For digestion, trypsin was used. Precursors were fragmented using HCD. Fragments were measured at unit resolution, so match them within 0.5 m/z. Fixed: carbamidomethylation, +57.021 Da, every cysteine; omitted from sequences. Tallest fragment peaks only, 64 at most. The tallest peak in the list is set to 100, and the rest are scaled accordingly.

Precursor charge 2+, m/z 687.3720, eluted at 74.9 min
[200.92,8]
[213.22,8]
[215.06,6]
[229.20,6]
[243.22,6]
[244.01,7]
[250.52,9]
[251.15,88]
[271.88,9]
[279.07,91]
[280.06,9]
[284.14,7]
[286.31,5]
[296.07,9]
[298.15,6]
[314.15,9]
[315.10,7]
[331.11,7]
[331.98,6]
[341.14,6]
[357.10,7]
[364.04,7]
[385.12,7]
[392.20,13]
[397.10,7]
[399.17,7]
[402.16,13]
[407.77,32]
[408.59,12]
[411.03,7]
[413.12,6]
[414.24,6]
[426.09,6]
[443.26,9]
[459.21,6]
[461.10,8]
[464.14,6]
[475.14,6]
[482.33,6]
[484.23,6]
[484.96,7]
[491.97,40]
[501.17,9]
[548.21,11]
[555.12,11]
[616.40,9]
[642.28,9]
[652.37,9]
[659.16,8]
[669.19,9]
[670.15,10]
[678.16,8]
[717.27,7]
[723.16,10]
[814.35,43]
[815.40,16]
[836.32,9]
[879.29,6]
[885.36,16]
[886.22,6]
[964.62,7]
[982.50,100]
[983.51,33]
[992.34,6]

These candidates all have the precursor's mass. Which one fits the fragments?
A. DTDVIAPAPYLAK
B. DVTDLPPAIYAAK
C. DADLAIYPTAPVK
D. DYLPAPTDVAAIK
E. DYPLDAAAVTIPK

Choice D, DYLPAPTDVAAIK.

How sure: 99%
What each peak is: 982.50: y10 | 279.07: b2 | 251.15: a2 | 814.35: y8 | 491.97: y10(2+) | 983.51: y10 M+1 | 407.77: y8(2+) | 815.40: y8 M+1 | 885.36: y9 | 392.20: b3 | 402.16: y4 | 548.21: y11(2+) | 501.17: y5 | 314.15: y3-NH3 | 616.40: y6 | 443.26: y9(2+) | 461.10: a4 | 331.11: y3 | 717.27: y7 | 364.04: a3 | 385.12: y4-NH3 | 484.23: y5-NH3 | 886.22: y9 M+1